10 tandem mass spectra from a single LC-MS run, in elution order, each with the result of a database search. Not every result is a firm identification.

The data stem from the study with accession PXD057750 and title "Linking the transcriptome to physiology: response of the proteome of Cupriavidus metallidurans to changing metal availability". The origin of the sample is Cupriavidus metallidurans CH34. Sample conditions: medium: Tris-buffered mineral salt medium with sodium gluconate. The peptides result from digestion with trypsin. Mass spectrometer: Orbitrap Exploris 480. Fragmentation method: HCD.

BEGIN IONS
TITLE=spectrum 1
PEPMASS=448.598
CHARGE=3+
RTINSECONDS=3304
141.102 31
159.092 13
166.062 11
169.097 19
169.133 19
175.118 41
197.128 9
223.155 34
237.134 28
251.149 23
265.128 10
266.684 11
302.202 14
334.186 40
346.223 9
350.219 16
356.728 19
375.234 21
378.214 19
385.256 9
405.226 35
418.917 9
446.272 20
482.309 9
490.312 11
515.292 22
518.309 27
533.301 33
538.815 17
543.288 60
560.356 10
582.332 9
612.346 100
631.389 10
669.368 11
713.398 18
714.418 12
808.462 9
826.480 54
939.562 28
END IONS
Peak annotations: none made
Peptide candidates: unidentified

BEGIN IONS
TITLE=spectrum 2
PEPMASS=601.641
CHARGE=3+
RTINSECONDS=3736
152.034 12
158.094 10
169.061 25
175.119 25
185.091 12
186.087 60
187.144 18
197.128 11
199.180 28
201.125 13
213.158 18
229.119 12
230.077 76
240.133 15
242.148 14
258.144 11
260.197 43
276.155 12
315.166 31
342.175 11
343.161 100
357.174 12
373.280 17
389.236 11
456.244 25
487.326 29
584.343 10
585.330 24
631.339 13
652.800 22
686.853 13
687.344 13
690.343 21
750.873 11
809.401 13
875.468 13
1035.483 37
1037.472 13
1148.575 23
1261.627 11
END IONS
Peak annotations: 158.094 (a2), 169.061 (b2-17), 175.119 (y1), 186.087 (b2), 357.174 (internal-QVE), 631.339 (y10(2+)), 686.853 (y11-17(2+)), 690.343 (y6), 750.873 (y12-18(2+)), 809.401 (y13(2+)), 875.468 (y7), 1035.483 (y8), 1148.575 (y9)
Peptide candidates: {"GQVEQLIC(cam)K(cam)DDTLAR": "75%"}

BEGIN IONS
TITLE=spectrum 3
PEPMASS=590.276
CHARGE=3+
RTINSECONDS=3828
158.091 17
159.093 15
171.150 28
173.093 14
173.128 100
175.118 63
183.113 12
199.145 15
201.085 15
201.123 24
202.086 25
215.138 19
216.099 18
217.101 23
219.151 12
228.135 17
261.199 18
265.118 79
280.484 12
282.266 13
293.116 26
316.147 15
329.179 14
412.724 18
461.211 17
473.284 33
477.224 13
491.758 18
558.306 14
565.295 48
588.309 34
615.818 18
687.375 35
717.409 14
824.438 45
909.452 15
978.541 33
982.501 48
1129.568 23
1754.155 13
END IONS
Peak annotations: 158.091 (y1-17), 175.118 (y1), 265.118 (a2), 293.116 (b2), 412.724 (y7(2+)), 473.284 (y4), 491.758 (y9(2+)), 565.295 (y10(2+)), 588.309 (y5), 615.818 (y11(2+)), 687.375 (y6), 824.438 (y7), 982.501 (y9), 1129.568 (y10)
Peptide candidates: {"YEGGMTFGTHVDNAIR with an M+1 precursor": "99%"}
Monoisotopic mass: 1766.8046 Da | Explained intensity: 49% | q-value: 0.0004 | Organism: Cupriavidus metallidurans | Order taken from the database: Y1-E2, G3-M5, G8-T9, N13-I15

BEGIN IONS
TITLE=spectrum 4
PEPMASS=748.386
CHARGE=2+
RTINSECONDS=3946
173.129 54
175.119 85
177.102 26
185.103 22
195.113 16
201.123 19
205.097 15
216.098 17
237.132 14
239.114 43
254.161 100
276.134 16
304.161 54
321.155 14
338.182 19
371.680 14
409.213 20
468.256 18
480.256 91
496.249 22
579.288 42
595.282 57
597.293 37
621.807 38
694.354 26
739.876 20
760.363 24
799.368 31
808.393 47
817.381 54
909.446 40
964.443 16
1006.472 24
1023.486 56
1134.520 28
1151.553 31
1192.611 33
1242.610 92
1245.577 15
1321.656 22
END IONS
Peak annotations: 175.119 (y1), 237.132 (b2-17), 254.161 (b2), 304.161 (y2), 621.807 (y11(2+)), 739.876 (precursor-17(2+)), 1192.611 (b11), 1242.610 (y11), 1321.656 (b12)
Peptide candidates: {"PRPPQFATPAEER": "65%"}

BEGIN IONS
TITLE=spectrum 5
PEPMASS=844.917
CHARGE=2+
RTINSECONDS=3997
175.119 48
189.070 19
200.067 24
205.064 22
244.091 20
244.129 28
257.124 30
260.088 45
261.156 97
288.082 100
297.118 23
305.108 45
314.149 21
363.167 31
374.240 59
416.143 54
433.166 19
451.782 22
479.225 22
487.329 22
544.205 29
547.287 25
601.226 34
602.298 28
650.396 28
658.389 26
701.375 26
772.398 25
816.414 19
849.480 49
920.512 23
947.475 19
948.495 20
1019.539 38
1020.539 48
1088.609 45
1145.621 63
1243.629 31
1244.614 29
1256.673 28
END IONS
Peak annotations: 244.091 (internal-DQ), 244.129 (y2-17), 257.124 (internal-QQ), 260.088 (a2), 261.156 (y2), 288.082 (b2), 314.149 (internal-QQG), 363.167 (internal-AQY), 374.240 (y3), 416.143 (b3), 487.329 (y4), 544.205 (b4), 601.226 (b5), 602.298 (internal-PAAAQY), 650.396 (y5), 701.375 (y13(2+)), 849.480 (y7), 920.512 (y8), 1088.609 (y10), 1145.621 (y11), 1256.673 (y12-17)
Peptide candidates: {"(cam)-DDQQGPAAAQYIINK": "65%"}

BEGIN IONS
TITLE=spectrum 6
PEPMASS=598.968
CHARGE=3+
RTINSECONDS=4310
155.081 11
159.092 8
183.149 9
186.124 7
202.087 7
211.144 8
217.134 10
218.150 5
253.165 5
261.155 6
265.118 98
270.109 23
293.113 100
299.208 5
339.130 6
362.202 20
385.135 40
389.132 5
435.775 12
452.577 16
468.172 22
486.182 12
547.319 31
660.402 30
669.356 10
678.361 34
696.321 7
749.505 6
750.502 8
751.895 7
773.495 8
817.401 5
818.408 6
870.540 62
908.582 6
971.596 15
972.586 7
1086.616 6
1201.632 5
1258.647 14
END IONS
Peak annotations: 155.081 (internal-PG), 183.149 (internal-PI-28), 211.144 (internal-PI), 218.150 (y2), 265.118 (a2), 270.109 (internal-PGD), 293.113 (b2), 299.208 (internal-IK(cam)), 362.202 (y4), 385.135 (internal-PGDD), 389.132 (internal-GDDT), 435.775 (y8(2+)), 452.577 (y13(3+)), 486.182 (internal-PGDDT), 547.319 (y5), 660.402 (y6), 669.356 (y13-18(2+)), 678.361 (y13(2+)), 751.895 (y14(2+)), 773.495 (y7), 870.540 (y8), 971.596 (y9), 1086.616 (y10), 1201.632 (y11), 1258.647 (y12)
Peptide candidates: {"YEFPGDDTPIIK(cam)GSAK": "75%"}

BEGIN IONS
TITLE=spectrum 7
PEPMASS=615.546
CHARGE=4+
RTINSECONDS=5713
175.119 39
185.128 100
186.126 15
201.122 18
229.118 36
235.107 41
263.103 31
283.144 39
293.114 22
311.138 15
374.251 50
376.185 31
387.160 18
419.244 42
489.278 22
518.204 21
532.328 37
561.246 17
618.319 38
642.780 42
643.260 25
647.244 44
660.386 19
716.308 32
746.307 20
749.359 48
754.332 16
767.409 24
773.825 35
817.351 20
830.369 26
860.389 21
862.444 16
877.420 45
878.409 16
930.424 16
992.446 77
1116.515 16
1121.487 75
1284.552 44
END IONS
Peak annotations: 175.119 (y1), 387.160 (b3), 419.244 (y3), 518.204 (b4), 532.328 (y4), 647.244 (b5), 660.386 (y5), 746.307 (b6), 817.351 (b7), 862.444 (y7), 1116.515 (b9)
Peptide candidates: {"RDDMEVAIWHGQSASDQLMLR with an M+1 precursor": "99%"}
Monoisotopic mass: 2457.1529 Da | Explained intensity: 22% | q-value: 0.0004 | Organism: Cupriavidus metallidurans | Order taken from the database: R1-D3, I8-W9, H10-A14, S15-D16, M19-L20

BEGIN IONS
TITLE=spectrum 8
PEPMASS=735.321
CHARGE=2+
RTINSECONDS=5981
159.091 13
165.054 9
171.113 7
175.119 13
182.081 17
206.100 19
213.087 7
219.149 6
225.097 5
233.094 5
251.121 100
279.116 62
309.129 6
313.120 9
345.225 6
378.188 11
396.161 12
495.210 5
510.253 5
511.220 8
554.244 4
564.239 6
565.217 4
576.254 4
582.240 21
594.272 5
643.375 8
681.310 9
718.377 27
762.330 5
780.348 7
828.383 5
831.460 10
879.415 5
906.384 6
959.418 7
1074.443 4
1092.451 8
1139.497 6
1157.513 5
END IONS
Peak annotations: 159.091 (immonium W), 182.081 (y1), 225.097 (internal-HS), 233.094 (internal-TM), 251.121 (a2), 279.116 (b2), 309.129 (internal-GNH), 313.120 (y2), 378.188 (b3), 396.161 (y3-18), 495.210 (internal-WGNH), 511.220 (y4), 906.384 (y8), 959.418 (b8), 1074.443 (y9-18), 1092.451 (y9), 1139.497 (b10-18), 1157.513 (b10)
Peptide candidates: {"MFVWGNHSPTMY": "99%"}
Monoisotopic mass: 1468.6268 Da | Explained intensity: 60% | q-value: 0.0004 | Organism: Cupriavidus metallidurans | Peptide ends: one end was not made by the enzyme | Order taken from the database: M1-F2, G5-S8, P9-T10

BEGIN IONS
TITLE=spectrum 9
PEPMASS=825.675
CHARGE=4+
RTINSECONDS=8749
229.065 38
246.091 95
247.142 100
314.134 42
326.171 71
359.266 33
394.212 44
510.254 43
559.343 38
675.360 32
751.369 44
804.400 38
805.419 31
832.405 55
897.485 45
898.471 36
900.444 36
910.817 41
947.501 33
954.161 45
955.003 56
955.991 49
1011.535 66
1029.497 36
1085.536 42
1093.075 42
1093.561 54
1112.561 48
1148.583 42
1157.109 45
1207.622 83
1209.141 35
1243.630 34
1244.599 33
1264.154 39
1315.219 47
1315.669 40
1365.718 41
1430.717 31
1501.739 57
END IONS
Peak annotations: 229.065 (b2-17), 246.091 (b2), 326.171 (internal-PVE), 359.266 (y3), 559.343 (y5), 805.419 (y20(3+)), 897.485 (y15(2+)), 955.003 (y16(2+)), 1011.535 (y17(2+)), 1093.075 (y18(2+)), 1148.583 (y19-17(2+)), 1157.109 (y19(2+)), 1207.622 (y20(2+)), 1264.154 (y21(2+))
Peptide candidates: {"MNPVETTLTQYIDQHRPQQEAFLAELVK": "90%"}
Monoisotopic mass: 3298.6656 Da | Explained intensity: 39% | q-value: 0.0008 | Organism: Cupriavidus metallidurans | Peptide ends: one end was not made by the enzyme | Order taken from the database: M1-N2, P3-T7, Q14-L23, A24-E25, L26-K28

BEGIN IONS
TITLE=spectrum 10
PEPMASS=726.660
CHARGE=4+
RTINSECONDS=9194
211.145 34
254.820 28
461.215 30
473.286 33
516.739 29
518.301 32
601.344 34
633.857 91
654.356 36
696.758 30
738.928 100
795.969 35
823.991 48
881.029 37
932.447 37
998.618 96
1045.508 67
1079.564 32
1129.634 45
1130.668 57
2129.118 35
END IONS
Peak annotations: 211.145 (b2), 473.286 (y5), 601.344 (y6), 633.857 (y11(2+)), 654.356 (b6), 738.928 (y13(2+)), 823.991 (y15(2+)), 998.618 (y9), 1045.508 (b9), 1129.634 (y10)
Peptide candidates: {"LPLDSQYLDVLGLPIHMVK(cam)IQVAAGR": "35%"}